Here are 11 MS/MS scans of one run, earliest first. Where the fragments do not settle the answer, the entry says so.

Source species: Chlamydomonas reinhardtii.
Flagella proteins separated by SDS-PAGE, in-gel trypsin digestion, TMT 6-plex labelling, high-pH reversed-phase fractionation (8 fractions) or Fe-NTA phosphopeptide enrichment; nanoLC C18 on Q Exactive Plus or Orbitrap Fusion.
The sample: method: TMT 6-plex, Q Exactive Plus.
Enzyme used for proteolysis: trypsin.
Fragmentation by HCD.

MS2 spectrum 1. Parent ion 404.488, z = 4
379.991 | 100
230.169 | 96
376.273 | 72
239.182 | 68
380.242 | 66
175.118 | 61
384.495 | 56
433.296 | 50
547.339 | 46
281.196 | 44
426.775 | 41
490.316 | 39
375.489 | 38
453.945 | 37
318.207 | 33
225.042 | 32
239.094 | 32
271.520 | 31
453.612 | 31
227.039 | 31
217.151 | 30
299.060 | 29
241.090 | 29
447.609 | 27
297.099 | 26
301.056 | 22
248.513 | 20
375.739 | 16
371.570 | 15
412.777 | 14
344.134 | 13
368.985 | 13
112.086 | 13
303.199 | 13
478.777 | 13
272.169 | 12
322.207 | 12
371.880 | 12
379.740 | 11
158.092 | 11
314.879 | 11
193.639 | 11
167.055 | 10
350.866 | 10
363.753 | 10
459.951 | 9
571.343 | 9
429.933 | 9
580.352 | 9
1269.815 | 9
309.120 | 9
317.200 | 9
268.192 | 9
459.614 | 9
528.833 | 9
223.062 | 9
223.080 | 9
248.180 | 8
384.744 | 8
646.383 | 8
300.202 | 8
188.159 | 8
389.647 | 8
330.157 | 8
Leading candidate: [TMT6plex]-RK[TMT6plex]S[Phospho]GTGGGK[TMT6plex] (possible); [TMT6plex]-RK[TMT6plex]SGT[Phospho]GGGK[TMT6plex] (possible)
These differ only in where the modification sits.
Peak assignments for the leading candidate: R-NH3 immonium at 112.086, b1^2 at 193.639, y2^2 at 217.151, tag ion at 230.169, b2^3 at 248.513, b2-NH3^2 at 363.753, y1 at 376.273, precursor-H3PO4^4 at 379.991, precursor-H3PO4^4 isotope at 380.242, y2 at 433.296, y3 at 490.316, y4 at 547.339, b8-H3PO4^2 at 571.343

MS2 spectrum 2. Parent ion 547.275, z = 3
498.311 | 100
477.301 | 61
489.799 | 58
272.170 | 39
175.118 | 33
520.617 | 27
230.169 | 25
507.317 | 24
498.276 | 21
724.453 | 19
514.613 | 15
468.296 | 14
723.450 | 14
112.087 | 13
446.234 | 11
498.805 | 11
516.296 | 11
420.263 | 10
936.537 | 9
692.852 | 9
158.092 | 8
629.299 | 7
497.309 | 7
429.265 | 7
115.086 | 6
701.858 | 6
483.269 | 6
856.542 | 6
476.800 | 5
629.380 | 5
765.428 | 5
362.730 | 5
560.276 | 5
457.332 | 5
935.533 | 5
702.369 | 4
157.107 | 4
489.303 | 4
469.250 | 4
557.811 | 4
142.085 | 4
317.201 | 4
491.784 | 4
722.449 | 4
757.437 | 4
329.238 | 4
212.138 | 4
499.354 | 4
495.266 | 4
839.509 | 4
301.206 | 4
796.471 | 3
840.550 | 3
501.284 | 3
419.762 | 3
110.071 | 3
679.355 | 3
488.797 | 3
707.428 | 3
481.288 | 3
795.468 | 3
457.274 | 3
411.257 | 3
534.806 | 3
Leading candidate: [TMT6plex]-AQSLQRS[Phospho]NPSSR (probable)
Peak assignments: R-NH3 immonium at 112.087, y1-H2O at 157.107, y1-NH3 at 158.092, y1 at 175.118, tag ion at 230.169, b1 at 301.206, b2-H2O at 411.257, b2 at 429.265, y4 at 446.234, b6^2 at 457.274, b7-H3PO4^2 at 491.784, precursor-H3PO4^3 at 514.613, b3 at 516.296, y5 at 560.276, y6-H3PO4 at 629.299, b4 at 629.380, b5 at 757.437

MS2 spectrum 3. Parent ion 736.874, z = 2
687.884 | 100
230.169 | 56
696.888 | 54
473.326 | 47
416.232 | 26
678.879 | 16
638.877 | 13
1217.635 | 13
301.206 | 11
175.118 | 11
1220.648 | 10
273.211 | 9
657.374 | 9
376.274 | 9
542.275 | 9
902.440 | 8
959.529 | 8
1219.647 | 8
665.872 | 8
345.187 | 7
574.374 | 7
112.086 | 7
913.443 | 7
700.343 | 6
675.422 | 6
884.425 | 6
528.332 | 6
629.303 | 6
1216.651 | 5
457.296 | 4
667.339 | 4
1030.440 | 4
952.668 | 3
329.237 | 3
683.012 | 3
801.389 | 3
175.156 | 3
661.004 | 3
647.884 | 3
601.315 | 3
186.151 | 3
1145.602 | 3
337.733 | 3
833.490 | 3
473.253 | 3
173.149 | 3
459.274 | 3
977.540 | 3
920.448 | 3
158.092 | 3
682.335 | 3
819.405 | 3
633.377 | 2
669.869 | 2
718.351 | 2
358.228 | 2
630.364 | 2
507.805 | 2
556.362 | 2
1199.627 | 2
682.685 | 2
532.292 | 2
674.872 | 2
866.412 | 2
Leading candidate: [TMT6plex]-ADGS[Phospho]SATTPK[TMT6plex] (probable)
Peak assignments: tag ion at 230.169, a1 at 273.211, b1 at 301.206, y1 at 376.274, b2 at 416.232, b3 at 473.253, y2 at 473.326, b4-H3PO4 at 542.275, y3-H2O at 556.362, y3 at 574.374, b5-H3PO4 at 629.303, y4 at 675.422, precursor-H3PO4^2 at 687.884, b6-H3PO4 at 700.343, b7-H3PO4 at 801.389, y6 at 833.490, b8-H3PO4 at 902.440, y8-H3PO4 at 959.529

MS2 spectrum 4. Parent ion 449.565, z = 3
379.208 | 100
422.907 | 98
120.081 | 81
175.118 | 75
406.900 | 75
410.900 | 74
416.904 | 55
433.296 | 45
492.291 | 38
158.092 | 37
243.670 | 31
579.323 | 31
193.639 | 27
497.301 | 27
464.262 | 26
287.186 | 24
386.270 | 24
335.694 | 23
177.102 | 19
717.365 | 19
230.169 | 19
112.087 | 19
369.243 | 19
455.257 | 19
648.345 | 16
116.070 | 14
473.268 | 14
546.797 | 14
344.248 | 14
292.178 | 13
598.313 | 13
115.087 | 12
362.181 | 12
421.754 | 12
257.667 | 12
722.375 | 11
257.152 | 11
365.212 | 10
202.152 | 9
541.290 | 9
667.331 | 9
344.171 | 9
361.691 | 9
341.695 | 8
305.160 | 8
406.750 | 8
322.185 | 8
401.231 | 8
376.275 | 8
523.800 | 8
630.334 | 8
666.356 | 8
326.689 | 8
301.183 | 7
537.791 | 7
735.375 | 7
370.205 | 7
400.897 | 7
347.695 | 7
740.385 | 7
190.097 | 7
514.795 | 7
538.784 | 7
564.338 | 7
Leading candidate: [TMT6plex]-RQS[Phospho]SSLGFR (likely); [TMT6plex]-RQSS[Phospho]SLGFR (unlikely)
These differ only in where the modification sits.
Peak assignments for the leading candidate: R-NH3 immonium at 112.087, F immonium at 120.081, y1-NH3 at 158.092, y1 at 175.118, b1^2 at 193.639, tag ion at 230.169, b2^2 at 257.667, b3-H3PO4^2 at 292.178, y2-NH3 at 305.160, y2 at 322.185, b4-H3PO4^2 at 335.694, y3-NH3 at 362.181, y3 at 379.208, b1 at 386.270, precursor-H3PO4^3 at 416.904, b7-H3PO4^2 at 464.262, y4 at 492.291, b2-NH3 at 497.301, y5 at 579.323, y6-H2O at 648.345, y6 at 666.356, y7-H3PO4 at 735.375

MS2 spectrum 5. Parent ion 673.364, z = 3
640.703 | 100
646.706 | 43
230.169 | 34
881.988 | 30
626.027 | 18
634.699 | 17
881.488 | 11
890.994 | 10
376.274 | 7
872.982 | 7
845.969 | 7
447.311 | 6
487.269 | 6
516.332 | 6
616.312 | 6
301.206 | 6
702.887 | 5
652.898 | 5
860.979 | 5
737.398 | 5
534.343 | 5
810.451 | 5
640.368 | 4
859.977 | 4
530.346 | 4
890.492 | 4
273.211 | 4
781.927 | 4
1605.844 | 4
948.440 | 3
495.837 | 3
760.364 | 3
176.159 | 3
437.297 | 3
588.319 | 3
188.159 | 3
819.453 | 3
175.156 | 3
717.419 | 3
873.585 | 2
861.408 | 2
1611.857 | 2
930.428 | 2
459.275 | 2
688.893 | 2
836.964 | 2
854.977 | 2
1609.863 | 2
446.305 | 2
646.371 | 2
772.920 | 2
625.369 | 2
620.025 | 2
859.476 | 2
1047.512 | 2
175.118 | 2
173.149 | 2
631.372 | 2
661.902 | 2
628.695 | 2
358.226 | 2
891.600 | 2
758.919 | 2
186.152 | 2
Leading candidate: [TMT6plex]-AGEEGSTSVK[TMT6plex]S[Phospho]AK[TMT6plex] (possible); [TMT6plex]-AGEEGSTS[Phospho]VK[TMT6plex]SAK[TMT6plex] (possible)
These differ only in where the modification sits.
Peak assignments for the leading candidate: tag ion at 230.169, a1 at 273.211, b1 at 301.206, b2 at 358.226, y1 at 376.274, y4-H3PO4^2 at 437.297, y2 at 447.311, a3 at 459.275, b3 at 487.269, y3-H3PO4 at 516.332, y6-H3PO4^2 at 530.346, a4 at 588.319, b4 at 616.312, precursor-H3PO4^3 at 640.703, y9-H3PO4^2 at 652.898, b10^2 at 702.887, y10-H3PO4^2 at 717.419, b11-H3PO4^2 at 737.398, b6 at 760.364, b12-H3PO4^2 at 772.920, y12-H3PO4^2 at 810.451, b7 at 861.408, y4-H3PO4 at 873.585, b8-H2O at 930.428, b8 at 948.440, b9 at 1047.512

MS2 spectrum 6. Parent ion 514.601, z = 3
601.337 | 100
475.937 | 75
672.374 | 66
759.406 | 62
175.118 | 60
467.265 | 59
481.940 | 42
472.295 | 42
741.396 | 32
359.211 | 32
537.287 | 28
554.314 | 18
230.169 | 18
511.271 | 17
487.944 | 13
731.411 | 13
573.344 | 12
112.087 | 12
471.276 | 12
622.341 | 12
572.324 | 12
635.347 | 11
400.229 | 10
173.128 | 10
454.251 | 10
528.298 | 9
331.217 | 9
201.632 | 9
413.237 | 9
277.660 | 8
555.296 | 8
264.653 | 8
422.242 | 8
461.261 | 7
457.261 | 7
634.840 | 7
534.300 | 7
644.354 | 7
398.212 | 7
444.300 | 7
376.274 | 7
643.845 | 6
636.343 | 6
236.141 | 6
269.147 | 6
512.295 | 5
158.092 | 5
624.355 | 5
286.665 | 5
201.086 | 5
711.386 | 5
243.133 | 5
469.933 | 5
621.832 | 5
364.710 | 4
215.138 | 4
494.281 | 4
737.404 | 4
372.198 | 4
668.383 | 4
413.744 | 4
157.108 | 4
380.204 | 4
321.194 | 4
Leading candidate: [TMT6plex]-ELEASLTS[Phospho]ARR (probable)
Peak assignments: R-NH3 immonium at 112.087, y1-H2O at 157.108, y1-NH3 at 158.092, y1 at 175.118, internal EA at 201.086, y3^2 at 201.632, internal LT at 215.138, tag ion at 230.169, y4-H3PO4^2 at 236.141, internal LE at 243.133, y5-H3PO4^2 at 286.665, y2 at 331.217, b1 at 359.211, y8-H3PO4^2 at 422.242, a2 at 444.300, y4-H3PO4 at 471.276, b2 at 472.295, precursor-H3PO4^3 at 481.940, y5-H3PO4 at 572.324, a3 at 573.344, b3 at 601.337, b10-H3PO4^2 at 635.347, b4 at 672.374, a5 at 731.411, b5-H2O at 741.396, b5 at 759.406

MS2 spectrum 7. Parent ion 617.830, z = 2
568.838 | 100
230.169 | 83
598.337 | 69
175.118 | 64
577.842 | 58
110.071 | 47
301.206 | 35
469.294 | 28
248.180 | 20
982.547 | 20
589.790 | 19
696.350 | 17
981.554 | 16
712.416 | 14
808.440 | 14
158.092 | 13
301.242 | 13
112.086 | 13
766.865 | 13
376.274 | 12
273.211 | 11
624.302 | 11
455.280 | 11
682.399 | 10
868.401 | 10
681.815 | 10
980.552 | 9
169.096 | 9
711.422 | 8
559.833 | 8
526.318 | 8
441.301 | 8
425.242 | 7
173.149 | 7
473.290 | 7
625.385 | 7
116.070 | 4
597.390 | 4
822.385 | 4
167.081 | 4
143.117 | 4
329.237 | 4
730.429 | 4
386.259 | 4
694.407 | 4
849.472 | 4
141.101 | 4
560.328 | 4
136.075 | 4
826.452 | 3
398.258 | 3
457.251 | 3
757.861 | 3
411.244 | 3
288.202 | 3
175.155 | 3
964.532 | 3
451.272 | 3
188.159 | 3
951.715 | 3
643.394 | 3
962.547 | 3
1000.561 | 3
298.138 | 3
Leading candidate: [TMT6plex]-VGS[Phospho]AVSHLR (probable); [TMT6plex]-VGSAVS[Phospho]HLR (unlikely)
These differ only in where the modification sits.
Peak assignments for the leading candidate: H immonium at 110.071, R-NH3 immonium at 112.086, y1-NH3 at 158.092, y1 at 175.118, tag ion at 230.169, y2 at 288.202, a1 at 301.242, b1 at 329.237, b2 at 386.259, b7-H3PO4^2 at 425.242, b3-H3PO4 at 455.280, b4-H3PO4 at 526.318, precursor-H3PO4^2 at 568.838, b5-H3PO4 at 625.385, y6 at 682.399, b6-H3PO4 at 712.416, y8-H3PO4 at 808.440, b7-H3PO4 at 849.472

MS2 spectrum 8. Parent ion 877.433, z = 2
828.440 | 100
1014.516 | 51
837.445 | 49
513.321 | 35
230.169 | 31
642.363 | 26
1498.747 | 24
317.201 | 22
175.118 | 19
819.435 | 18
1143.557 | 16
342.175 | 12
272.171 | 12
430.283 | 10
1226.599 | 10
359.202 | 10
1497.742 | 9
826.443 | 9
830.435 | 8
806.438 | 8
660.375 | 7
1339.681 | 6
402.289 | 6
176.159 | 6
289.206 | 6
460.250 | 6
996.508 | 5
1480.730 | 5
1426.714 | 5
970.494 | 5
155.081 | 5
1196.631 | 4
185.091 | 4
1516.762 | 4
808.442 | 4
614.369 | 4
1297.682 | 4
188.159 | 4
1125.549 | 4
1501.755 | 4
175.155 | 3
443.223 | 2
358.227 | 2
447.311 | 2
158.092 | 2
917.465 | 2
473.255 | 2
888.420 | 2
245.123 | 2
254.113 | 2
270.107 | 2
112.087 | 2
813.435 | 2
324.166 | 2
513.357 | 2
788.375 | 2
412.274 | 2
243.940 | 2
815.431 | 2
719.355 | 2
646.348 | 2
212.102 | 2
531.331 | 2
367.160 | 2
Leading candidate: [TMT6plex]-SLT[Phospho]EPSPSSVTPSR (confident)
Peak assignments: R-NH3 immonium at 112.087, y1-NH3 at 158.092, y1 at 175.118, internal PS at 185.091, tag ion at 230.169, y2-NH3 at 245.123, a1 at 289.206, b1 at 317.201, y3-NH3 at 342.175, y3 at 359.202, a2 at 402.289, b2-H2O at 412.274, b2 at 430.283, y4-NH3 at 443.223, y4 at 460.250, b3-H3PO4 at 513.321, b4-H3PO4 at 642.363, y6 at 646.348, b6-H3PO4 at 826.443, precursor-H3PO4^2 at 828.440, y8 at 830.435, y9 at 917.465, y10-H2O at 996.508, y10 at 1014.516, y11-H2O at 1125.549, y11 at 1143.557, b10-H3PO4 at 1196.631, y12-H3PO4 at 1226.599, b11-H3PO4 at 1297.682, y13-H3PO4 at 1339.681

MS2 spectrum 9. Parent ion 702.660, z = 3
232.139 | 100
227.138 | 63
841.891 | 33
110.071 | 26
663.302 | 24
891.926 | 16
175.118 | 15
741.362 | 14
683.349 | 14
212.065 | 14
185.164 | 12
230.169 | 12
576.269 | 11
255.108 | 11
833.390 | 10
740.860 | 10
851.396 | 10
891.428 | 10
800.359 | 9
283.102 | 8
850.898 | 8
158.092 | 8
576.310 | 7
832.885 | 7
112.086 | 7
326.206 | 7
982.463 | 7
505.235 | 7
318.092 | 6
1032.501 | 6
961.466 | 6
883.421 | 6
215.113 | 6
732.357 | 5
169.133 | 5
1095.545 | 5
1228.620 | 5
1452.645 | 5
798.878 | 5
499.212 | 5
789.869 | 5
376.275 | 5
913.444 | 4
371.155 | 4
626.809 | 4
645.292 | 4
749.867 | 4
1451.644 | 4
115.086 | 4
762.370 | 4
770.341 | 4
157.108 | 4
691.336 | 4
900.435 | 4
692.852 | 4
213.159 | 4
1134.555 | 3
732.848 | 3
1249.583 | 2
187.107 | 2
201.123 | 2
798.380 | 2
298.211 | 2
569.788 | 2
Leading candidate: [Acetyl]-ALVSDDLNRS[Phospho]LHSAGTDGR (confident)
Peak assignments: H immonium at 110.071, R-NH3 immonium at 112.086, y1-H2O at 157.108, y1-NH3 at 158.092, y1 at 175.118, internal LV-CO at 185.164, internal VS at 187.107, internal LV at 213.159, y2-NH3 at 215.113, b2 at 227.138, y2 at 232.139, a3 at 298.211, internal SDD at 318.092, b3 at 326.206, y5 at 505.235, y11-H3PO4^2 at 569.788, y6 at 576.269, y12-H3PO4^2 at 626.809, y7-H2O at 645.292, y7 at 663.302, y13-H3PO4^2 at 683.349, y14-H3PO4^2 at 740.860, y14-H3PO4^2 isotope at 741.362, y15-H3PO4^2 at 798.380, y8 at 800.359, y16-H3PO4^2 at 841.891, y17-H3PO4^2 at 891.428, y17-H3PO4^2 isotope at 891.926, y9 at 913.444, y10-H3PO4 at 982.463, b10-H3PO4 at 1095.545

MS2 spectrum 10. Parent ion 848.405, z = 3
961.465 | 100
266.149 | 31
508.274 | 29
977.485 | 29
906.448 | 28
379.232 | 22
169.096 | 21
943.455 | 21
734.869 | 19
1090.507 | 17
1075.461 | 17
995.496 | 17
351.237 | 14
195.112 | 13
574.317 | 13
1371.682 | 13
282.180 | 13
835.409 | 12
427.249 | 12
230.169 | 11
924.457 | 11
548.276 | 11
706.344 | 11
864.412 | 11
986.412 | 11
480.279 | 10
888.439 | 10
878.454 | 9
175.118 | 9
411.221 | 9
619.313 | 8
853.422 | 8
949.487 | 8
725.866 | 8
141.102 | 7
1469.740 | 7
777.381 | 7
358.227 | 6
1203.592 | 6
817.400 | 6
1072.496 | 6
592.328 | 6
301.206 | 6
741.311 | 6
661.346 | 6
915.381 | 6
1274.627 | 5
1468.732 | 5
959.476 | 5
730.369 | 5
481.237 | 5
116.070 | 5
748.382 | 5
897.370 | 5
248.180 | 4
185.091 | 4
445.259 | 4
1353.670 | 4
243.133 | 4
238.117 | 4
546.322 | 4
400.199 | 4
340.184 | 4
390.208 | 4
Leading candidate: [TMT6plex]-AGSFS[Phospho]SSAAPPALEPSASAGTGASR (likely); [TMT6plex]-AGSFSS[Phospho]SAAPPALEPSASAGTGASR (unlikely); [TMT6plex]-AGS[Phospho]FSSSAAPPALEPSASAGTGASR (unlikely)
These differ only in where the modification sits.
Peak assignments for the leading candidate: internal AP-CO at 141.102, internal AP at 169.096, y1 at 175.118, internal PS at 185.091, internal PP at 195.112, tag ion at 230.169, internal LE at 243.133, internal APP at 266.149, internal PAL at 282.180, b1 at 301.206, internal LEP at 340.184, b2 at 358.227, internal PPAL at 379.232, y4 at 390.208, internal PALE at 411.221, b3-H2O at 427.249, b3 at 445.259, y11^2 at 481.237, internal PPALE at 508.274, y6 at 548.276, b4-H2O at 574.317, b4 at 592.328, y7 at 619.313, b5-H3PO4 at 661.346, y8 at 706.344, y16-H2O^2 at 725.866, y16^2 at 734.869, b5-H2O at 741.311, b6-H3PO4 at 748.382, y9 at 777.381, b7-H3PO4 at 835.409, y10 at 864.412, b8-H3PO4 at 906.448, b7-H2O at 915.381, y11-H2O at 943.455, y11 at 961.465, b9-H3PO4 at 977.485, b8-H2O at 986.412, y12-H2O at 1072.496, b9 at 1075.461, y12 at 1090.507, y13 at 1203.592, y14 at 1274.627, y15-H2O at 1353.670, y15 at 1371.682, y16 at 1468.732, y16 isotope at 1469.740

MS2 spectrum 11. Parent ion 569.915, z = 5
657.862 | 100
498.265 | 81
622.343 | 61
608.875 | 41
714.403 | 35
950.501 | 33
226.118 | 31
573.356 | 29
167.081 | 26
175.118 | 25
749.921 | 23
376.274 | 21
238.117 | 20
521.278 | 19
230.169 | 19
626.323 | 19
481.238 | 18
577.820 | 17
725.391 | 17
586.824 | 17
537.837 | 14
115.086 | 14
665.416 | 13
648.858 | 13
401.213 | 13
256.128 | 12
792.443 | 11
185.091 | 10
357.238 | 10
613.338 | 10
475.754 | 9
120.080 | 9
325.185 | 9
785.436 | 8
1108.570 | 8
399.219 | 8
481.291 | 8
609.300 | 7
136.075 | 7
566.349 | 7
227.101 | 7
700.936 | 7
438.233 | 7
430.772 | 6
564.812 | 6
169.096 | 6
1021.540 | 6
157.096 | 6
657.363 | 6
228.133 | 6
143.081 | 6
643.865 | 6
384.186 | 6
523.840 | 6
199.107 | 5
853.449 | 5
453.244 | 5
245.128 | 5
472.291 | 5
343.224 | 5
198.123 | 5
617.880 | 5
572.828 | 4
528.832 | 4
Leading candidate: [TMT6plex]-K[TMT6plex]GS[Phospho]FTLAALAAAPSAPQVQPPER (confident)
Peak assignments: internal AA-CO at 115.086, F immonium at 120.080, internal AA at 143.081, internal PS-CO at 157.096, internal PS-H2O at 167.081, internal AP at 169.096, y1 at 175.118, internal PS at 185.091, internal PQ-CO at 198.123, internal PE-CO at 199.107, internal PQ at 226.118, internal PE at 227.101, internal QV at 228.133, tag ion at 230.169, internal APS-H2O at 238.117, internal APS at 256.128, internal PQV at 325.185, b3-H3PO4^2 at 357.238, y3-NH3 at 384.186, y3 at 401.213, b4-H3PO4^2 at 430.772, internal PQVQ at 453.244, y8^2 at 475.754, y4-NH3 at 481.238, b5-H3PO4^2 at 481.291, y4 at 498.265, b5-H2O^2 at 521.278, b6-H3PO4^2 at 537.837, b7-H3PO4^2 at 573.356, b6-H2O^2 at 577.820, b6^2 at 586.824, b8-H3PO4^2 at 608.875, y5-NH3 at 609.300, b7-H2O^2 at 613.338, b7^2 at 622.343, y5 at 626.323, b8-H2O^2 at 648.858, b8^2 at 657.862, b9-H3PO4^2 at 665.416, b10-H3PO4^2 at 700.936, b9^2 at 714.403, y6 at 725.391, b10^2 at 749.921, b11^2 at 785.436, y7 at 853.449, y8 at 950.501, y9 at 1021.540, y10 at 1108.570